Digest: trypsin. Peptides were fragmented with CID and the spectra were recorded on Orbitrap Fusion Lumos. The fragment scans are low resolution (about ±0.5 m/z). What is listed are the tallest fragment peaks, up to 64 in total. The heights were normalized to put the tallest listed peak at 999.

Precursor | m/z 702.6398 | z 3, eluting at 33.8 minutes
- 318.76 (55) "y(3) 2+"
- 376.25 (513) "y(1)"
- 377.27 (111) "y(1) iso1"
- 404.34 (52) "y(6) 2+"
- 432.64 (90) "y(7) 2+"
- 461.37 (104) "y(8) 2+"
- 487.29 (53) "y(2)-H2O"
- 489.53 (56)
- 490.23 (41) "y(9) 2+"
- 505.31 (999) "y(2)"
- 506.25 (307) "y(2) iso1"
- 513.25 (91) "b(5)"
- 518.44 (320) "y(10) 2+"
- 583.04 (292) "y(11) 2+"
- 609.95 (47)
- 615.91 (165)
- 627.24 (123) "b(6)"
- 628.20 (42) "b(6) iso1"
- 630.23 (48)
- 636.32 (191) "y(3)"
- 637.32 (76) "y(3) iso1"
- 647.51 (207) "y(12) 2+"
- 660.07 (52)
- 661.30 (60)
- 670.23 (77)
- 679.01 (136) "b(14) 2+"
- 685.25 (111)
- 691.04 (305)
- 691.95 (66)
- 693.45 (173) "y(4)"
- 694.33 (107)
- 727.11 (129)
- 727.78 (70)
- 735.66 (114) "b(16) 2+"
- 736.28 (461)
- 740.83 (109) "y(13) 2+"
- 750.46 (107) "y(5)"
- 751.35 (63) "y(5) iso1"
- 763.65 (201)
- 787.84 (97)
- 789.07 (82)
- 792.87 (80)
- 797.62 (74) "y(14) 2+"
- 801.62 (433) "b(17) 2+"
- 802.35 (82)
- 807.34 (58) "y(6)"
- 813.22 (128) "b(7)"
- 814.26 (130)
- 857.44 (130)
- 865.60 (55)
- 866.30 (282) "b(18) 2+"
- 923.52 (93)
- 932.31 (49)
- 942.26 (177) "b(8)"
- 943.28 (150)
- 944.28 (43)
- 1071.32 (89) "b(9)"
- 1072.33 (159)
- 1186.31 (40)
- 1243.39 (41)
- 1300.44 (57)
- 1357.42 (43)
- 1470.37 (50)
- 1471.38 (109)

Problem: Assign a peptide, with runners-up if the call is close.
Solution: QDPGDNWEEGGGGGGGMEK[TMT6plex] 0.99

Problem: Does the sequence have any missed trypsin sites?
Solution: Count: 0.

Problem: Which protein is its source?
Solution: Protein CDV3 homolog (CDV3, Q9UKY7), residues 118 to 136.